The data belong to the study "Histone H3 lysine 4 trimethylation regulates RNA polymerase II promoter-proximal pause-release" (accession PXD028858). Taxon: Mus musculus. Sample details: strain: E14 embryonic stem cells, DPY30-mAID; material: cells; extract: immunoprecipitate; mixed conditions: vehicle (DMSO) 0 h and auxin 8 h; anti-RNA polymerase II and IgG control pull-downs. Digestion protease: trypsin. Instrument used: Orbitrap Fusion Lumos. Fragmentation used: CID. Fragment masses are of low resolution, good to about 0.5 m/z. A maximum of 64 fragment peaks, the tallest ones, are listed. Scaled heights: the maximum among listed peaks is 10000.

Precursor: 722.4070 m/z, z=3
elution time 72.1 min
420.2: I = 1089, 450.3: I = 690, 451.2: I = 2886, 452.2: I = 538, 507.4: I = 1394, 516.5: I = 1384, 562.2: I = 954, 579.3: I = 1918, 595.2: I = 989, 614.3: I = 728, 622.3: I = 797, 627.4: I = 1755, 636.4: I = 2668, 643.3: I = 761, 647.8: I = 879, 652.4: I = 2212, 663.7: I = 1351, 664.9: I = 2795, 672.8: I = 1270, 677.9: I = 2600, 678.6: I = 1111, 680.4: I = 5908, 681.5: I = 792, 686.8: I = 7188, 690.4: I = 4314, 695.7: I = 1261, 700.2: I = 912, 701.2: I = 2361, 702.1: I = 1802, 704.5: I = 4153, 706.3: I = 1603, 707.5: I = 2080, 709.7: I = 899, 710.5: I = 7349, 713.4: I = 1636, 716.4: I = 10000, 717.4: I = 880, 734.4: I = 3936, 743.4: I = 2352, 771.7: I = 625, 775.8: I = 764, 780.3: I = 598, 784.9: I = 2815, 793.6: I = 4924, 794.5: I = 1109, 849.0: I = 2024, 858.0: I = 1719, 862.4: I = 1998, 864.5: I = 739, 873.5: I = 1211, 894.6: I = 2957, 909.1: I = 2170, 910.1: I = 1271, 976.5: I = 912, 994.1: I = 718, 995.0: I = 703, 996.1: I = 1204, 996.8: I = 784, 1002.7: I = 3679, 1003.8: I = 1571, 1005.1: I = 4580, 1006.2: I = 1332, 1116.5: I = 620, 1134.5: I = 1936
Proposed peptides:
1. (tmtpro)-DLSLENGTHTLTQK(tmtpro) (prob. 99%)
PTMs: a TMTpro tag on the N-terminus and a TMTpro tag on K14
Calculated monoisotopic mass: 2164.1985 Da
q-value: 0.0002
Organism: Mus musculus
Order not shown by the fragments: L2-E5, G7-T8
Interpreted peaks:
420.2: I = 1089 = b1, 450.3: I = 690 = none, 451.2: I = 2886 = y1, 452.2: I = 538 = y1 13C, 507.4: I = 1394 = none, 516.5: I = 1384 = none, 562.2: I = 954 = none, 579.3: I = 1918 = y2, 595.2: I = 989 = y8^2+, 614.3: I = 728 = none, 622.3: I = 797 = none, 627.4: I = 1755 = none, 636.4: I = 2668 = b9^2+, 643.3: I = 761 = y9-H2O^2+, 647.8: I = 879 = none, 652.4: I = 2212 = y9^2+, 663.7: I = 1351 = none, 664.9: I = 2795 = none, 672.8: I = 1270 = none, 677.9: I = 2600 = none, 678.6: I = 1111 = none, 680.4: I = 5908 = y3, 681.5: I = 792 = y3 13C, 686.8: I = 7188 = b10^2+, 690.4: I = 4314 = none, 695.7: I = 1261 = none, 700.2: I = 912 = none, 701.2: I = 2361 = none, 702.1: I = 1802 = none, 704.5: I = 4153 = none, 706.3: I = 1603 = none, 707.5: I = 2080 = none, 709.7: I = 899 = none, 710.5: I = 7349 = none, 713.4: I = 1636 = none, 716.4: I = 10000 = precursor-H2O^3+, 717.4: I = 880 = none, 734.4: I = 3936 = b11-H2O^2+, 743.4: I = 2352 = b11^2+, 771.7: I = 625 = none, 775.8: I = 764 = none, 780.3: I = 598 = none, 784.9: I = 2815 = none, 793.6: I = 4924 = y4, 794.5: I = 1109 = y4 13C, 849.0: I = 2024 = none, 858.0: I = 1719 = b13^2+, 862.4: I = 1998 = b5, 864.5: I = 739 = y13-H2O^2+, 873.5: I = 1211 = y13^2+, 894.6: I = 2957 = y5, 909.1: I = 2170 = none, 910.1: I = 1271 = none, 976.5: I = 912 = b6, 994.1: I = 718 = none, 995.0: I = 703 = none, 996.1: I = 1204 = none, 996.8: I = 784 = none, 1002.7: I = 3679 = none, 1003.8: I = 1571 = none, 1005.1: I = 4580 = none, 1006.2: I = 1332 = none, 1116.5: I = 620 = b8-H2O, 1134.5: I = 1936 = b8